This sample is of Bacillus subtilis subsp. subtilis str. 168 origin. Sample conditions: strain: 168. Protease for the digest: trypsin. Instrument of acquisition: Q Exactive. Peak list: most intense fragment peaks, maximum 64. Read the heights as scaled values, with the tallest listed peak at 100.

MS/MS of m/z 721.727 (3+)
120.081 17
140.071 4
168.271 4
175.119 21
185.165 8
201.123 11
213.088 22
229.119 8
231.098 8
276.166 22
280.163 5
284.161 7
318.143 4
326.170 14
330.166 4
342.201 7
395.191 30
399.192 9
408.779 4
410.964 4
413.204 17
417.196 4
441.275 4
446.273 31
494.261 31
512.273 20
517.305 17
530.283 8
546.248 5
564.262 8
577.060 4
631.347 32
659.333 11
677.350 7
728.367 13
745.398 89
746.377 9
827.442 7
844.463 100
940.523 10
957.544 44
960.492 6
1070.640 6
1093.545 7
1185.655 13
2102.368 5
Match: ETLSVFSTIDILVNNAGITR
Chance of being right: 0.99
Molecular formula: C95H159N25O32; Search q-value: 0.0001; Protein: 3-oxoacyl-[acyl-carrier-protein] reductase FabG (fabG, P51831); Position in protein: 75-94
Fragment assignments: y8 = 844.46; y7 = 745.40; y9 = 957.54; y6 = 631.35; y4 = 446.27; y2 = 276.17; b2-H2O = 213.09; y1 = 175.12; b5-H2O = 512.27; b4-H2O = 413.20; imm. F = 120.08; y5 = 517.31; b3-H2O = 326.17; y11 = 1185.66; y7-NH3 = 728.37; internal-LS = 201.12; b6-H2O = 659.33; y9-NH3 = 940.52; b7-H2O = 746.38; b5 = 530.28; internal-ID = 229.12; b2 = 231.10; b6 = 677.35; internal-IDI = 342.20; b10 = 1093.55; y8-NH3 = 827.44; b9-H2O = 960.49; y10 = 1070.64; internal-STID = 417.20; internal-TID = 330.17